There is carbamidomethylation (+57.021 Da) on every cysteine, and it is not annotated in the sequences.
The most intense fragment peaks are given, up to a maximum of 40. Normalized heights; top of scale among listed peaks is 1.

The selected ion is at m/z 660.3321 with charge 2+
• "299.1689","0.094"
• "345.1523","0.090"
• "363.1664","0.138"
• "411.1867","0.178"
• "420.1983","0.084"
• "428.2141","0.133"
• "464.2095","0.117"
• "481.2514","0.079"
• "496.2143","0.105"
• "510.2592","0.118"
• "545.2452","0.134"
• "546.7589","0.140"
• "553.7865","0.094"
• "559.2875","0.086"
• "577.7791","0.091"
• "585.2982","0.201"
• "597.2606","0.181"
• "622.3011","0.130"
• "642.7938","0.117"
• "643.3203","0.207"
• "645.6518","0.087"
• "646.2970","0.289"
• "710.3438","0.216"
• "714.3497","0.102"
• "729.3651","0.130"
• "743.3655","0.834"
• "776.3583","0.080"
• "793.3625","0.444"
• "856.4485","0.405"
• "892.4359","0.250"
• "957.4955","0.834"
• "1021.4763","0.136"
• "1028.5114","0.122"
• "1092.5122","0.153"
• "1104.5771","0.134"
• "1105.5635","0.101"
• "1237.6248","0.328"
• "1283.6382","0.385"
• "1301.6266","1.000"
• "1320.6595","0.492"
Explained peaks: 585.2982 is y5, 743.3655 is y7 +TG, 856.4485 is y8 +I, 957.4955 is y9 +T, 1104.5771 is y10 +F, 363.1664 is b3 +NTF, 464.2095 is b4 +T, 345.1523 is b3-H2O, 559.2875 is b5-H2O
ID: NTFTITGHAETK (confidence 0.90)
Mass error: -1.6 ppm
Matched intensity: 31%
Backbone bonds with an ion: 5 of 11
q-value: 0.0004
Protein match: Transcription factor BTF3 (Btf3, Q64152)
Residues: 128-139
Order not shown by the fragments: N1-T2, T6-G7, H8-K12

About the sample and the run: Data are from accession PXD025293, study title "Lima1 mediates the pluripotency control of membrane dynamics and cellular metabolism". The biological material was derived from Mus musculus. The proteins had been digested by trypsin. Recorded on timsTOF Pro. Where isotope peaks gave a fragment's charge, it was converted to its singly charged m/z.